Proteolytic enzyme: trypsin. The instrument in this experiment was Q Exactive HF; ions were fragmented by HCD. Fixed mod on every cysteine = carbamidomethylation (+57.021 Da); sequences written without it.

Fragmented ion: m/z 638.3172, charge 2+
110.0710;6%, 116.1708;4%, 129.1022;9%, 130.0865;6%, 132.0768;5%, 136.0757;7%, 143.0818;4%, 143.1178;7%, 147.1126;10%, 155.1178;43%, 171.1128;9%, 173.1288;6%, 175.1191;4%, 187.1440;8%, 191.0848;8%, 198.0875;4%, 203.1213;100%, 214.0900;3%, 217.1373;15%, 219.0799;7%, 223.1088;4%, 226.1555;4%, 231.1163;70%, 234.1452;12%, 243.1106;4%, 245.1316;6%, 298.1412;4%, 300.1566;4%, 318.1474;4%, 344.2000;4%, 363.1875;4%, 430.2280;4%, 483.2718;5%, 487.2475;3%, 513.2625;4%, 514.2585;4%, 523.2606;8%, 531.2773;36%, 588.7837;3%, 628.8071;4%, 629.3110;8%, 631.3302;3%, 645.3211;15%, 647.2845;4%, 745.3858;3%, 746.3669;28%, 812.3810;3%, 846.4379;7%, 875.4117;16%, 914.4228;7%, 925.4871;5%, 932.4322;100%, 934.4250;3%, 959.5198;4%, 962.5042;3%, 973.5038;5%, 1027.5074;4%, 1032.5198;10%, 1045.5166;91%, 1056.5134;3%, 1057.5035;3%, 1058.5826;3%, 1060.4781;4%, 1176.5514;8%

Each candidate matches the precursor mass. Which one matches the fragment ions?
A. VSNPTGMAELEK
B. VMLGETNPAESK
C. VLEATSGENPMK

B. Looking at matched b and y ions, we get 3 for A, 14 for B and 4 for C.

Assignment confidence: 0.99
Matched peaks: y9 (932.43); a2 (203.12); y10 (1045.52); b2 (231.12); y5 (531.28); y7 (746.37); y8 (875.41); internal ML-CO (217.14); y6 (645.32); y2 (234.15); y1 (147.11); y1-H2O (129.10); internal LG (171.11); precursor-H2O(2+) (629.31); y10(2+) (523.26); y11 (1176.55); internal LG-CO (143.12); y9-H2O (914.42); y1-NH3 (130.09); internal ML (245.13); y10-H2O (1027.51); y3 (363.19); internal LGE (300.16); y5-H2O (513.26); internal PAE (298.14); b3 (344.20); y11(2+) (588.78)